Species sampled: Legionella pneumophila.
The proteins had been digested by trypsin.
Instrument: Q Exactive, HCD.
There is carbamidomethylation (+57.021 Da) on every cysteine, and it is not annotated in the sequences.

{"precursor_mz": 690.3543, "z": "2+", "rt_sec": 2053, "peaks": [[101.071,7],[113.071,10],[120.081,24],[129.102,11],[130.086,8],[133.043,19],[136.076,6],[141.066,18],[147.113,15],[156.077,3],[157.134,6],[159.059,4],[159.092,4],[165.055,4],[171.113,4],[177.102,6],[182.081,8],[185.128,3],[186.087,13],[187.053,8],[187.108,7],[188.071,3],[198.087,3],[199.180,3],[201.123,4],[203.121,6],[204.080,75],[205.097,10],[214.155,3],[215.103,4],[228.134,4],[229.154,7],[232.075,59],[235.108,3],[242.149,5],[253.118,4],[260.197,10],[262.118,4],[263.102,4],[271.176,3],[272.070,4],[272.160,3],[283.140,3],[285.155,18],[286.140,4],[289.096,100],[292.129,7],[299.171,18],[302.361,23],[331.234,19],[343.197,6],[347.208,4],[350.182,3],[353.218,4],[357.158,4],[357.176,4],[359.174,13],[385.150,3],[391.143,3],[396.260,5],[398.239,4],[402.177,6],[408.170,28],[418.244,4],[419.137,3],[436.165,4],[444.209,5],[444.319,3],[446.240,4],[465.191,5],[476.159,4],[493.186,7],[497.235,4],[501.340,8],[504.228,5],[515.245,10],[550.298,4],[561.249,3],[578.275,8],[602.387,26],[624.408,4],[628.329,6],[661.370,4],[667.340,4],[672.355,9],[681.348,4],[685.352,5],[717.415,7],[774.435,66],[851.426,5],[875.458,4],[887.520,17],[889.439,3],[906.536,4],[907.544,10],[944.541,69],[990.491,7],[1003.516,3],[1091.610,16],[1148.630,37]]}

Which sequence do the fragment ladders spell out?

The precursor ion at m/z 690.3543 carries charge 2+, so its neutral mass is 1378.694 Da.

Start at 19.018 (water plus a proton) and follow the y series from the C-terminus:
y1 147.113: +128.095 = K
y2 260.197: +113.084 = L/I
y3 331.234: +71.037 = A
y4 444.319: +113.085 = L/I
y5 501.340: +57.021 = G
y6 602.387: +101.047 = T
y7 717.415: +115.028 = D
y8 774.435: +57.020 = G
y9 887.520: +113.085 = L/I
y10 944.541: +57.021 = G
y11 1091.610: +147.069 = F
y12 1148.630: +57.020 = G
The whole peptide (MH+) lies 231.07 above the last y ion, matching a gap, perhaps A + C(+57.02)

The b ladder begins at 1.007 (a proton) and is read from the N-terminus:
b2 232.075: +231.068 = a gap, perhaps A + C(+57.02)
b3 289.096: +57.021 = G
b4 436.165: +147.069 = F
b5 493.186: +57.021 = G

Putting the steps together: [231.068]GFGLGDTGLALK. This is not a full sequence. L stands for leucine or isoleucine, which have the same mass.

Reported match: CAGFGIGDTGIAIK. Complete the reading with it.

The gap of 231.068 is C(cam)A, calculated 231.068.
Calculated mass 1378.691 Da; observed 1378.694 Da.

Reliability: 0.99
Peaks accounted for:
- b3+, 289.096
- a2+, 204.080
- y10+, 944.541
- y8+, 774.435
- b2+, 232.075
- y12+, 1148.630
- a4+, 408.170
- y6+, 602.387
- Imm-F, 120.081
- y3+, 331.234
- a1+, 133.043
- y9+, 887.520
- y11+, 1091.610
- y1+, 147.113
- y1-H2O+, 129.102
- y2+, 260.197
- internal GF, 205.097
- y1-NH3+, 130.086
- y5+, 501.340
- b5+, 493.186
- y7+, 717.415
- internal IA-CO, 157.134
- internal GF-CO, 177.102
- internal TGIA, 343.197
- internal GIA, 242.149
- a5+, 465.191
- internal GFG, 262.118
- b4+, 436.165
- internal GI, 171.113
- internal IGD, 286.140
- precursor-H2O++, 681.348
- internal GIG, 228.134
- internal IA, 185.128
- internal TGI, 272.160
- y4+, 444.319